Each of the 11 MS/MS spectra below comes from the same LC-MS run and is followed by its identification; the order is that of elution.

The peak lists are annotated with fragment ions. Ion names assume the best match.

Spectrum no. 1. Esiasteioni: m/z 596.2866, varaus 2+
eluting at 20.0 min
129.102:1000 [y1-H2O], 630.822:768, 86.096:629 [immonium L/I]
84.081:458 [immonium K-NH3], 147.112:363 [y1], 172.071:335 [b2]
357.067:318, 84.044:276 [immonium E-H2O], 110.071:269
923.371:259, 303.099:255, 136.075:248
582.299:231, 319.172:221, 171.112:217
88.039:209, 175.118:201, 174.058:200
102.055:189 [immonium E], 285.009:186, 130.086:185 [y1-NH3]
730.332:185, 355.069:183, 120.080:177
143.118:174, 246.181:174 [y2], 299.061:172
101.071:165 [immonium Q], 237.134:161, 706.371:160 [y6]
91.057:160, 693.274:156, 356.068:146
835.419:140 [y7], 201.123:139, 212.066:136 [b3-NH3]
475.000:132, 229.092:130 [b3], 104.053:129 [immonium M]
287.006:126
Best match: NGGQESIEMVK - 0.99
Theoretical neutral mass: 1190.5601 Da | Precursor error: -1.2 ppm | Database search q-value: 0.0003

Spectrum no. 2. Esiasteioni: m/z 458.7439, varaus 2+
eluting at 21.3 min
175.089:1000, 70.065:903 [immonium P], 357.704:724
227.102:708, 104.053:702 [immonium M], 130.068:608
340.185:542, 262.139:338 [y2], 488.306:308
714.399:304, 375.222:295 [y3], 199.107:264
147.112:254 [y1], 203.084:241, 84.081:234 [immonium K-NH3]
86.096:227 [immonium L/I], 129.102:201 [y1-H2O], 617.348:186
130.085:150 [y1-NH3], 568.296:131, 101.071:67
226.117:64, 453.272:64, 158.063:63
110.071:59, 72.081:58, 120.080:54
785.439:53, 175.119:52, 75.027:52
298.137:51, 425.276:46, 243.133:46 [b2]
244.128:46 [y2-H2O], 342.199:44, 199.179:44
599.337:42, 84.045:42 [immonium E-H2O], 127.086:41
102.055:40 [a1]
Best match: ELAPMIDK - 0.90
Theoretical neutral mass: 915.4736 Da | Precursor error: -0.3 ppm | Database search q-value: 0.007 | Species: Canis lupus

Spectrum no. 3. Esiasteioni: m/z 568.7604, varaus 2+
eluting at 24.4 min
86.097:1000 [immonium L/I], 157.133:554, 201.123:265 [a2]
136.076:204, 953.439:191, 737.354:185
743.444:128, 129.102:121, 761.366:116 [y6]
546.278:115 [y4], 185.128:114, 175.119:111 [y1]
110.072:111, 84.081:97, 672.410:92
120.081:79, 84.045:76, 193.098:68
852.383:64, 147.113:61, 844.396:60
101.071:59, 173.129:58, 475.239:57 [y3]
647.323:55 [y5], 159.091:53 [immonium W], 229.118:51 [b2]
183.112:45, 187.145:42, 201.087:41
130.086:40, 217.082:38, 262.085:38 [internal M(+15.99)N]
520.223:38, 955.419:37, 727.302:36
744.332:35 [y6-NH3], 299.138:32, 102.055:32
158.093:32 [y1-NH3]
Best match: DLM(+15.99)NTANWR - 0.99
Theoretical neutral mass: 1135.5080 Da | Precursor error: -1.6 ppm | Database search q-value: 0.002

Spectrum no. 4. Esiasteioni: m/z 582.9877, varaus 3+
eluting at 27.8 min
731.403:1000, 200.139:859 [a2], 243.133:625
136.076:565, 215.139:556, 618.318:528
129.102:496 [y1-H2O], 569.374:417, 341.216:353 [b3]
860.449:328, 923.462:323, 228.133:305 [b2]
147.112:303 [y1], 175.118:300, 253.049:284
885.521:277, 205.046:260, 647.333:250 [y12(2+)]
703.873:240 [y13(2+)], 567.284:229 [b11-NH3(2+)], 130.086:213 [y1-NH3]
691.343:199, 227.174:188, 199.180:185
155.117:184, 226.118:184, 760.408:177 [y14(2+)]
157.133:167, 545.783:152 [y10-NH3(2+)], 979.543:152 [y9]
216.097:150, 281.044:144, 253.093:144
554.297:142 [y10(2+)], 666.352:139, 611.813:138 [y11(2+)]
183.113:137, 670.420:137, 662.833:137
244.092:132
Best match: NLLLADQGSTHHITVK - 0.90
Theoretical neutral mass: 1745.9424 Da | Precursor error: -0.7 ppm | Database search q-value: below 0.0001

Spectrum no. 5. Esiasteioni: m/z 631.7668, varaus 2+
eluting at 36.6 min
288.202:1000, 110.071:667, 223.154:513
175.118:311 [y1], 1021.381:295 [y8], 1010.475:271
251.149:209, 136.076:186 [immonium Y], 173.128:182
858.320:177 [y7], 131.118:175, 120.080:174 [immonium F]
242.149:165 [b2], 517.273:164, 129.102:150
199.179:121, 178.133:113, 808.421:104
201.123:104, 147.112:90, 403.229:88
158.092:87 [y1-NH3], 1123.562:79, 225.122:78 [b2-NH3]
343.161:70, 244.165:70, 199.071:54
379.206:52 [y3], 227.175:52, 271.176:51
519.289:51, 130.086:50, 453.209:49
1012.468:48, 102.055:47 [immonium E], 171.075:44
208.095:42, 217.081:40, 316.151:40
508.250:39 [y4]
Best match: IQYSC[+45.9877]NEGFR - 0.90
Probable second peptide in the scan: HISDLYEDLR/2 at m/z 630.81, with 251.149 [b2] | 288.202 [y2] | 403.229 [y3] | 453.209 [b4] | 808.421 [y6] | 1010.475 [y8] | 1123.562 [y9]

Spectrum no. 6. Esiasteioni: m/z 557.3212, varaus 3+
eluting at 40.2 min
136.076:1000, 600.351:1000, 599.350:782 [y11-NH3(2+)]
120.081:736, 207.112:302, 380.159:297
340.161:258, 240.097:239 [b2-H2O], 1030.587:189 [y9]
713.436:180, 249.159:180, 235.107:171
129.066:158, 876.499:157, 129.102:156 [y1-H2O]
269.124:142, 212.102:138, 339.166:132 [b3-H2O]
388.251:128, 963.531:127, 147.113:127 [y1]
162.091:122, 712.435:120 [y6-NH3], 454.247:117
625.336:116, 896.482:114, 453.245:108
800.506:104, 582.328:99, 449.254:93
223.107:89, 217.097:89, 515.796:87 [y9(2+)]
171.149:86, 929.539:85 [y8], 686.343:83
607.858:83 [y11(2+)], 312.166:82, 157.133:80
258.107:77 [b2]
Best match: EQVVALTEANQVLKK - 0.90
Theoretical neutral mass: 1668.9410 Da | Precursor error: +0.4 ppm | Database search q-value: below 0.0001 | Species: Canis lupus

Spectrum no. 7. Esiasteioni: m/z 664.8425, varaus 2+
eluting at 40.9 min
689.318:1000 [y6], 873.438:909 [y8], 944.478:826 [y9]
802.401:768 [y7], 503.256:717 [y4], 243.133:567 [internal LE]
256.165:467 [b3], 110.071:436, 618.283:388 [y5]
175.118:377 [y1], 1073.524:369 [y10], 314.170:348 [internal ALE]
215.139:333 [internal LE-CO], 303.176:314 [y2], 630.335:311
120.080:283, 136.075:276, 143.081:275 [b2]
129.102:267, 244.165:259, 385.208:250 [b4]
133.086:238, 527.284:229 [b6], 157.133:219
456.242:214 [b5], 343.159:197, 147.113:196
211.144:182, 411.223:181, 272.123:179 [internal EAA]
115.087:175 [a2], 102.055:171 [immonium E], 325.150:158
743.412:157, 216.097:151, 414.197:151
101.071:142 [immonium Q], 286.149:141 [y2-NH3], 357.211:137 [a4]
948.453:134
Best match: AALEAAIADAEQR - 0.99
Theoretical neutral mass: 1327.6732 Da | Precursor error: -2.1 ppm | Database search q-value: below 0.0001

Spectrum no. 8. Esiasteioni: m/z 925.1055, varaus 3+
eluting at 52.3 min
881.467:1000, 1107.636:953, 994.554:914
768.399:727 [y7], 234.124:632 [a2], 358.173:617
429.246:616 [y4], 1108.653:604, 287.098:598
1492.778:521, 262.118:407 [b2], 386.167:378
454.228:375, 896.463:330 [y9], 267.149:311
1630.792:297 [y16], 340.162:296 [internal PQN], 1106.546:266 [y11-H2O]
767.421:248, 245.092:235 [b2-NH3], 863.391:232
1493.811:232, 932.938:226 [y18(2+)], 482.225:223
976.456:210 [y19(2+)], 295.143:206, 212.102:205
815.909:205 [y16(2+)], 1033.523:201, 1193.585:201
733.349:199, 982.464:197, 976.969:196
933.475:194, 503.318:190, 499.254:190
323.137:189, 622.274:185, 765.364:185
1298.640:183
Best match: NFTSQMLSSFPSQHGDLGAPQNPNAK - 0.90
Theoretical neutral mass: 2772.2926 Da | Precursor error: +0.8 ppm | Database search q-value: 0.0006 | Species: Canis lupus

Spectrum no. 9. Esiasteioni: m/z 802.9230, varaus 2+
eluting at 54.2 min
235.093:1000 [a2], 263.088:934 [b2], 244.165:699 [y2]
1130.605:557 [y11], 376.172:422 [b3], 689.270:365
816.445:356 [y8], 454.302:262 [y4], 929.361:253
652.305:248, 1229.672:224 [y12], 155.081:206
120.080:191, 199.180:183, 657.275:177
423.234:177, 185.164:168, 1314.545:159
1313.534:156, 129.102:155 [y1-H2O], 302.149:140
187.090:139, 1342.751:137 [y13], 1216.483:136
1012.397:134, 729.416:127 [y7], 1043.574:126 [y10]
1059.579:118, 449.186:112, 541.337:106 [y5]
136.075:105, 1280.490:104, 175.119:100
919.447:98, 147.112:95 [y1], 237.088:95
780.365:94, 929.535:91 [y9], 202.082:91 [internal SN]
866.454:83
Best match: C[+45.9877]ILVSNLSSTSPIPK - 0.90

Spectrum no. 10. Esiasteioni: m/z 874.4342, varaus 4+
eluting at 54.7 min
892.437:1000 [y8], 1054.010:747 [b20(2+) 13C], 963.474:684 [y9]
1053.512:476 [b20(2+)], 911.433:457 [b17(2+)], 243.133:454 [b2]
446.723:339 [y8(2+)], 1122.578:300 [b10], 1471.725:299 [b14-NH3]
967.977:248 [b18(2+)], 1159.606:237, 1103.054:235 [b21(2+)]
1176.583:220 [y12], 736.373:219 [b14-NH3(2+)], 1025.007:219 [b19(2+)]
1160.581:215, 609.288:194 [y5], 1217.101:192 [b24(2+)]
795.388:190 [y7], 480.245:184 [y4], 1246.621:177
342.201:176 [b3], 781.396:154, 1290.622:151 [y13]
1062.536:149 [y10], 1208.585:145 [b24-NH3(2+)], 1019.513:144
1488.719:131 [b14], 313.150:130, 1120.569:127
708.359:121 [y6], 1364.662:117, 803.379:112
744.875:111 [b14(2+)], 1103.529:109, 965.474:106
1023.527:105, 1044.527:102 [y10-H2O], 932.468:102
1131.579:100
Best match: LEVLSAESHRPPGDFGEINGVNGGVAPSVEAFDK - 0.99
Theoretical neutral mass: 3493.7114 Da | Precursor error: -1.1 ppm | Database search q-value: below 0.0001

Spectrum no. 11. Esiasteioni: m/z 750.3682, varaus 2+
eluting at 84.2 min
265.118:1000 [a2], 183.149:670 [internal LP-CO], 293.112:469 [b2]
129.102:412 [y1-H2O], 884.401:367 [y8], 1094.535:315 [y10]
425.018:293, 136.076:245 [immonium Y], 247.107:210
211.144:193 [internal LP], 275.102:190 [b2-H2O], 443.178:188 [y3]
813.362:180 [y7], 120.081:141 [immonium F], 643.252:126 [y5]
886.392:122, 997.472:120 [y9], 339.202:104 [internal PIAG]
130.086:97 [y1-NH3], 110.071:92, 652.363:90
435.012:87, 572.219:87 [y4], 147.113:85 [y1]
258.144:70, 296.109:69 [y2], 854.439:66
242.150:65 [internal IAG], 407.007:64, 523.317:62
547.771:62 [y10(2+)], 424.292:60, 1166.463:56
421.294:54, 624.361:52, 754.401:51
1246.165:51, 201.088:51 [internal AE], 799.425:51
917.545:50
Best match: EYLPIAGLAEFC[+45.9877]K - 0.90
Species: Canis lupus

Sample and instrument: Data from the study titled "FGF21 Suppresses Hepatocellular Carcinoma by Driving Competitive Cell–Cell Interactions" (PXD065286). Taxon: Canis lupus familiaris. Cleaved with trypsin. The spectra were recorded on Q Exactive.